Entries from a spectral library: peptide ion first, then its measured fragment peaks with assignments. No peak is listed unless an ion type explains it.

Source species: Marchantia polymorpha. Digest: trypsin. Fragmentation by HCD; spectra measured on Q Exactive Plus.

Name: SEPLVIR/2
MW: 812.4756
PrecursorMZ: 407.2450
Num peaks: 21
102.06 4 immonium E
112.09 2 immonium R-NH3
158.09 2 y1-NH3
175.12 15 y1
183.15 23 int(PL-CO)
185.16 3 int(LV-CO)
189.09 54 a2
199.07 2 b2-H2O
211.14 16 int(PL)
213.16 2 int(LV)
217.08 26 b2
271.18 3 y2-NH3
288.20 10 y2
299.21 75 y5²⁺
310.21 8 int(PLV)
370.24 2 y3-NH3
387.27 42 y3
500.35 35 y4
580.38 4 y5-NH3
597.41 100 y5
708.44 2 y6-H2O
Conf.: confident